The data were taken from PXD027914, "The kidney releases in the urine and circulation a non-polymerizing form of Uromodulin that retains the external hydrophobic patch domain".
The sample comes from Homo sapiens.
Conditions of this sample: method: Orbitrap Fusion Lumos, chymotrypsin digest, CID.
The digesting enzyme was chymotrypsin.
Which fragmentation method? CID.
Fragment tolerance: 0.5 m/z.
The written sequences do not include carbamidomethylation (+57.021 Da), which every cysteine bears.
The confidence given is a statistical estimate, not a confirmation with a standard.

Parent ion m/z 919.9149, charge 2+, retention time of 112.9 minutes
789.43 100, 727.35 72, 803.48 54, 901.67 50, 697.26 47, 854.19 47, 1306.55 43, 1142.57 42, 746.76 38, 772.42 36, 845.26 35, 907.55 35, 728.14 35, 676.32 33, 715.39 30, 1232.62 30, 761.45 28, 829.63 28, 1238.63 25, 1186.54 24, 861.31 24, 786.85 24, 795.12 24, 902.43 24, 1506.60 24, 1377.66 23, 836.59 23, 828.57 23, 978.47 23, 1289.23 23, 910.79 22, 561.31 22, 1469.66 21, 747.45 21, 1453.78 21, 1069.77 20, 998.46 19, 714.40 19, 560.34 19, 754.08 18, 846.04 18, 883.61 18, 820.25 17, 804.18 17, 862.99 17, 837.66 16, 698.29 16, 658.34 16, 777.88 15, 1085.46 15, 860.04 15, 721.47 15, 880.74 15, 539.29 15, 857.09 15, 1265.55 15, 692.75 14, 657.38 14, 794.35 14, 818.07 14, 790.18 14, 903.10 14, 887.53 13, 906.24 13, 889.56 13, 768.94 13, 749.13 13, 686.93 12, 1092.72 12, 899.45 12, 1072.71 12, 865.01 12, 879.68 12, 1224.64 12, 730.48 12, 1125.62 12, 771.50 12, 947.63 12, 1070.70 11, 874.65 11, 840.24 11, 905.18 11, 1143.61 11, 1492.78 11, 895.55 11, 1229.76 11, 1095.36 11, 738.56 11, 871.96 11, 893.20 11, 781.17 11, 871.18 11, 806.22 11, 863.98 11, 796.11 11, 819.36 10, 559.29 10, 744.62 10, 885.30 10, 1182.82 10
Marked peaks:
b7	697.26
b7 iso1	698.29
y6	747.45
b8	794.35
y7	861.31
parent-H2O++	910.79
b10	978.47
y10	1142.57
y10 iso1	1143.61
b13	1306.55
b14	1377.66
y13	1469.66
b15	1506.60
Peptide: SAPNPDDPLANDVAEQW
Certainty: 0.99
Also possible: none close
Modifications: none | Precursor error: +1.8 ppm | Matched intensity: 16% | Protein: Ubiquitin-conjugating enzyme E2 N (UBE2N, P61088) | Position in protein: 113-129 | Organism: Homo sapiens | Neutral mass: 1837.815 Da